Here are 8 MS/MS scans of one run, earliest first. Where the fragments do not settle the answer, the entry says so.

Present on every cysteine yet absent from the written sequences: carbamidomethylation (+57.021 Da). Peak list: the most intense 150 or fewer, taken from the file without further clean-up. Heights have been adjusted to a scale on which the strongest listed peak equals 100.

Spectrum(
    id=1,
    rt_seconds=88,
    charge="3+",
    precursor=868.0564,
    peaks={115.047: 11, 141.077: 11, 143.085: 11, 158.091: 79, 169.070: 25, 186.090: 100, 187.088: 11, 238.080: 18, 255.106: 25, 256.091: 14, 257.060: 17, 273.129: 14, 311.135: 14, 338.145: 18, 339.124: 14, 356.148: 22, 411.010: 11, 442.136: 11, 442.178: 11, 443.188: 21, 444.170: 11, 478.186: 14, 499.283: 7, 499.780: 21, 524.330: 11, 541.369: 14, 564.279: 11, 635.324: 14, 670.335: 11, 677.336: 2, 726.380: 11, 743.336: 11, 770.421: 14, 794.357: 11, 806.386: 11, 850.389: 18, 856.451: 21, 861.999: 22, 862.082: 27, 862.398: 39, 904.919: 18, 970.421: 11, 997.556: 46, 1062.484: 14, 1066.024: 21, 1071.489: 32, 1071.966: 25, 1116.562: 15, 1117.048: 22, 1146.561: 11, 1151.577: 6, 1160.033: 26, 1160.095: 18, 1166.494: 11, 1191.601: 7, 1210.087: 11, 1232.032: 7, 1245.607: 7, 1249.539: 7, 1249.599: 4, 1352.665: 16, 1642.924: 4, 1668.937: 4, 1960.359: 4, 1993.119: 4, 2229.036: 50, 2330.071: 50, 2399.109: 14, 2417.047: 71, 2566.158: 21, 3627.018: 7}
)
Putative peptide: NASTSSDMSSLASQGT(ph)PSNSAPLRR - 0.55 or NASTSSDMSSLAS(ph)QGTPSNSAPLRR - 0.10 or NASTSSDMS(ph)SLASQGTPSNSAPLRR - 0.10 or NASTSSDMSS(ph)LASQGTPSNSAPLRR - 0.05
Observed mass: 2601.147 Da
Peak labels (top candidate):
186.090  b2
158.091  a2
2417.047  y23
2229.036  y21
2330.071  y22
997.556  y9
862.398  parent-NH3+++
1071.489  y20++
1160.033  y23-H3PO4++
255.106  b3-H2O
443.188  b5-H2O
1066.024  y21-H3PO4++
904.919  y17++
1116.562  y22-H3PO4++
256.091  b3-NH3
541.369  y4
1062.484  y20-H2O++
2399.109  y23-H2O
444.170  b5-NH3
524.330  y4-NH3
499.283  y9++

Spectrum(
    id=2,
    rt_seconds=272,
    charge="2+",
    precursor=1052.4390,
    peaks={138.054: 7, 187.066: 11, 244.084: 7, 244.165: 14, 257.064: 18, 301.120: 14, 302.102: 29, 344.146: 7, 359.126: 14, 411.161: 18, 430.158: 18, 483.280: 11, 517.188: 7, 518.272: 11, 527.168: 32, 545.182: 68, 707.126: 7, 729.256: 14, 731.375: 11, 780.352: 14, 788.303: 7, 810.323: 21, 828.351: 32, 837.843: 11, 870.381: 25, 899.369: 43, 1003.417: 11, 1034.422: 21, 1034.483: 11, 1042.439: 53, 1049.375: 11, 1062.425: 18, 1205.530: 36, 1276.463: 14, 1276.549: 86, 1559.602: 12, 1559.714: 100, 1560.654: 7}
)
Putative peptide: GEDAGDPSVAYGDSTTGIS(ph)PK - 0.98
Chemical formula: C84H131N22O39P
Precursor mass error: -2.2 ppm
Backbone bonds with an ion: 10 of 20
Observed mass: 2102.863 Da
Peak labels:
1559.714  y15
1276.549  y12
545.182  b6
1042.439  y10
899.369  b10
1205.530  y11
527.168  b6-H2O
828.351  b9
302.102  b3
870.381  y8
810.323  b9-H2O
411.161  y3
430.158  b5
1062.425  b11
780.352  y15++
244.165  y2
729.256  b8
731.375  y15-H3PO4++
517.188  a6

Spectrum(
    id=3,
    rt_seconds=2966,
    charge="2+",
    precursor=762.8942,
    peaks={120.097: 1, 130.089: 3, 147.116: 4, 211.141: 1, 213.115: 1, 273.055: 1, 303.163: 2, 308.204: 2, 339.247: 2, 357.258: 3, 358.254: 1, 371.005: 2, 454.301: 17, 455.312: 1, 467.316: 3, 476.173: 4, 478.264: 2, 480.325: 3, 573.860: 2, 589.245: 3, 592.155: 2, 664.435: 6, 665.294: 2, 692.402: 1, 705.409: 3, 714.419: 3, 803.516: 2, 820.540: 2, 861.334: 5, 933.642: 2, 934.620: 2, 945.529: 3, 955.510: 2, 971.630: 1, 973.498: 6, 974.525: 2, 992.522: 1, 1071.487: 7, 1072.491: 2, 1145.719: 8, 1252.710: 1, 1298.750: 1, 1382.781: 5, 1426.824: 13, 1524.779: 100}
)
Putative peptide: (pyro)-QTS(ph)PDLRPLPPLK - 0.60 or (pyro)-QT(ph)SPDLRPLPPLK - 0.40
Observed mass: 1523.774 Da
Peak labels (top candidate):
1524.779  parent
454.301  y4
1145.719  y10
1071.487  b9
664.435  y6
973.498  b9-H3PO4
861.334  b7
147.116  y1
467.316  y8++
130.089  y1-NH3
1072.491  b9 isotope
592.155  b5
803.516  y7-NH3
820.540  y7
933.642  y8

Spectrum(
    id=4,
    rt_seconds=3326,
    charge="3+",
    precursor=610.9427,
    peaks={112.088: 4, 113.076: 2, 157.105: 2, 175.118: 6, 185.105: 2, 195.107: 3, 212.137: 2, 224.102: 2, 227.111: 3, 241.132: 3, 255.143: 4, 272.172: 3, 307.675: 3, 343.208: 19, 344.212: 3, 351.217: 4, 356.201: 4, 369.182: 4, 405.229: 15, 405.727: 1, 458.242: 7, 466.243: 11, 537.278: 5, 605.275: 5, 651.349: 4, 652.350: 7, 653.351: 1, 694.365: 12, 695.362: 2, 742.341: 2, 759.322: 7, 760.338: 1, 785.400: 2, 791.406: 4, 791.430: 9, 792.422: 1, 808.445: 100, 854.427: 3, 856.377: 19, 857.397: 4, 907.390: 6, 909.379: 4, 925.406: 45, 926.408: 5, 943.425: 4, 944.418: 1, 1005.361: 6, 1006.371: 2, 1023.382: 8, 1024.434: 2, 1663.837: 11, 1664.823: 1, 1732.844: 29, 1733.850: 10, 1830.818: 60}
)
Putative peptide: S(ph)PSREPSSDPPRDAPR - 0.75 or SPS(ph)REPSSDPPRDAPR - 0.10 or SPSREPS(ph)SDPPRDAPR - 0.10
Observed mass: 1829.806 Da
Peak labels (top candidate):
808.445  y7
1830.818  parent
925.406  b9-H3PO4
343.208  y3
694.365  y6-NH3
1663.837  y15
466.243  internal-DPPR
1023.382  b9
458.242  y4
1005.361  b9-H2O
175.118  y1
926.408  b9-H3PO4 isotope
605.275  parent-NH3+++
537.278  internal-PPRDA
351.217  internal-PPR
255.143  y2-NH3
791.406  y7-NH3
356.201  y6++
112.088  immonium R-NH3
272.172  y2
307.675  y5++
344.212  y3 isotope
695.362  y6-NH3 isotope
1006.371  b9-H2O isotope

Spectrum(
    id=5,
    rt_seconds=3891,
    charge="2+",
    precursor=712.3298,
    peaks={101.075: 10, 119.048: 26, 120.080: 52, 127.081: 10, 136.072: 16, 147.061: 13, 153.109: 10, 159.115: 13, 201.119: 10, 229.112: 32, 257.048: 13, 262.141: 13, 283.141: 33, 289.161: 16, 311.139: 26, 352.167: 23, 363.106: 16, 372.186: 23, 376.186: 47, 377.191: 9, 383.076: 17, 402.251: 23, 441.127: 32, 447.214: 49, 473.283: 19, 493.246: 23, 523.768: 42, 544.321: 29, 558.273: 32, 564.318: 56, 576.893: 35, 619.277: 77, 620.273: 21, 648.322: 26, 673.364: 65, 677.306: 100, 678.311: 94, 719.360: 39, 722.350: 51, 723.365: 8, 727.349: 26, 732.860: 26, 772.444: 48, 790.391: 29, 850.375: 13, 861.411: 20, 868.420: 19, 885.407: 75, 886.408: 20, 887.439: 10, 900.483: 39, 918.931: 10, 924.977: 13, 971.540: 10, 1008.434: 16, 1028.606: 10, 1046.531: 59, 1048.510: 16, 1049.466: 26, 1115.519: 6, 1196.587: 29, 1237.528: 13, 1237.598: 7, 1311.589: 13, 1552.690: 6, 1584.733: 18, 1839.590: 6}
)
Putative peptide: LDFYYFQGQDK - 0.99
Chemical formula: C68H90N14O20
Precursor mass error: -0.4 ppm
Backbone bonds with an ion: 5 of 10
Observed mass: 1422.645 Da
Peak labels:
885.407  y7
120.080  immonium F
722.350  y6
447.214  y4
376.186  b3
372.186  y3-H2O
886.408  y7 isotope
262.141  y2
201.119  a2
377.191  b3 isotope

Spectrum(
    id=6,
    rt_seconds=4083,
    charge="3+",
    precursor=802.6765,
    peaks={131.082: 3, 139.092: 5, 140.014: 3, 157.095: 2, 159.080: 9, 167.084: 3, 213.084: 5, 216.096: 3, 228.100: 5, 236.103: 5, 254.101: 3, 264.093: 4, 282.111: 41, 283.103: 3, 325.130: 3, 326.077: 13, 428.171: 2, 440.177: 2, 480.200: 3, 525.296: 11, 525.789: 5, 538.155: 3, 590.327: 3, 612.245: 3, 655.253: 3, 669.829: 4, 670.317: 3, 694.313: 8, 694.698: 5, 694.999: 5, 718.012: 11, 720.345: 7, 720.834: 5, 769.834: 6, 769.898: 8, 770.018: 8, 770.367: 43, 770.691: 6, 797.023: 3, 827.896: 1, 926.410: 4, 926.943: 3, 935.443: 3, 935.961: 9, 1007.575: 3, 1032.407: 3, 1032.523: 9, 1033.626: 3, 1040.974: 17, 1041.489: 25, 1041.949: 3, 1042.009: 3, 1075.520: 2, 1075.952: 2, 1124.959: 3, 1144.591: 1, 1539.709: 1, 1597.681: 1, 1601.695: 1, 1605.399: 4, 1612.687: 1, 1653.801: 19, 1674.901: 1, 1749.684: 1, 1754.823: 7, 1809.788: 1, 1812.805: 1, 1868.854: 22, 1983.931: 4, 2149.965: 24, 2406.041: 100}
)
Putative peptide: SAS(ph)PDNTDVTCEPTGHQTRPR - 0.85
Chemical formula: C92H149N32O40PS
Precursor mass error: +0.4 ppm
Backbone bonds with an ion: 7 of 20
Observed mass: 2405.008 Da
Peak labels:
2149.965  y19-H3PO4
1868.854  y16
1653.801  y14
1040.974  y18++
326.077  b3
1032.523  y9-NH3
770.018  parent-H3PO4+++
1754.823  y15
720.345  y12++
228.100  b3-H3PO4
1983.931  y17
669.829  y11++
926.410  y16-NH3++
131.082  a2
538.155  b5
440.177  b5-H3PO4

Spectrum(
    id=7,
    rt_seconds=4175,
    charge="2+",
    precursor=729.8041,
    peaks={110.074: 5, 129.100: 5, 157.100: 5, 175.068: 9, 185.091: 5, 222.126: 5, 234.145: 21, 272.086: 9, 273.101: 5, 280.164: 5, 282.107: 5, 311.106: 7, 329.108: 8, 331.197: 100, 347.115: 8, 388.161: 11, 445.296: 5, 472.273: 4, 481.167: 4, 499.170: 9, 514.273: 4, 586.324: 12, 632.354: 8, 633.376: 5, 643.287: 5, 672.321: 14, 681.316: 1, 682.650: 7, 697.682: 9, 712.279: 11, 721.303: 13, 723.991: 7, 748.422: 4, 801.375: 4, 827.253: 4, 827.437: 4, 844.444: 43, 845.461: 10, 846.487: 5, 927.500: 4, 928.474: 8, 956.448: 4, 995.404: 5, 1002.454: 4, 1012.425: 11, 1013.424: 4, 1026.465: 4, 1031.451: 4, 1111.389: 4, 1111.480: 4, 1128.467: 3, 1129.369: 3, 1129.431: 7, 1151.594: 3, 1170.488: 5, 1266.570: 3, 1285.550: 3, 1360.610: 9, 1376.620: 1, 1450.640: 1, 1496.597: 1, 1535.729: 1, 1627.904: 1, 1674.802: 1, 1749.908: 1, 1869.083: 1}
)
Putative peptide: SSDGS(ph)TPDSTLPSK - 0.50 or SSDGST(ph)PDSTLPSK - 0.35
Observed mass: 1457.594 Da
Peak labels (top candidate):
331.197  y3
844.444  y8
234.145  y2
721.303  parent-NH3++
175.068  b2
272.086  b3-H2O
928.474  y9-NH3
347.115  b4
632.354  y6
329.108  b4-H2O
129.100  y1-H2O
185.091  internal-PS
827.253  b8

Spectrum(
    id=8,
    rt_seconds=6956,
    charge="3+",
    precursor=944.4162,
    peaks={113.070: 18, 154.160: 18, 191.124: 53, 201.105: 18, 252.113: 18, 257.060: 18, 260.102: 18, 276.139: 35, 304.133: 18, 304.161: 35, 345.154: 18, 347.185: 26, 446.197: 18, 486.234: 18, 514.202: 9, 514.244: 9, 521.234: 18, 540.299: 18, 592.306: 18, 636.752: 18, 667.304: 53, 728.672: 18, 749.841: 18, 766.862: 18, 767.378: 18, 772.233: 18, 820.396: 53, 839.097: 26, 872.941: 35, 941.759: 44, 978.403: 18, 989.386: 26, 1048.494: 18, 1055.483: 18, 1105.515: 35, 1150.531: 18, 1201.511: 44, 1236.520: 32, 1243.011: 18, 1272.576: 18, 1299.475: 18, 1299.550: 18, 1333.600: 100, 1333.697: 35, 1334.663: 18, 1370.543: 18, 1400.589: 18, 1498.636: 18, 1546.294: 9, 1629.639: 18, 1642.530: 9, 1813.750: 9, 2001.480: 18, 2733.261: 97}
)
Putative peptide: AFGASSAGDRS(ph)PDAKPMGLDAQTSEER - 0.75 or AFGASS(ph)AGDRSPDAKPMGLDAQTSEER - 0.10
Observed mass: 2830.227 Da
Peak labels (top candidate):
1333.600  y12
667.304  y12++
1201.511  b13-H3PO4
1105.515  y10
276.139  b3
304.161  y2
766.862  y14++
201.105  b2-H2O
252.113  y4-NH3++
521.234  b6
1048.494  y9
1150.531  y22-H3PO4++
1243.011  y23++
1272.576  b14-H3PO4
1299.475  b13
1370.543  b14
1498.636  b15

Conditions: The study asks how abscisic acid signalling through protein phosphorylation changes during after-ripening, when barley seed dormancy is lost. Phosphoproteomes of embryos from barley grains were compared. Sample conditions: organism: Hordeum vulgare; material: seed embryo; extract: phosphopeptide enrichment (HAMMOC). Proteolysis was carried out with trypsin. The instrument in this experiment was TripleTOF 5600.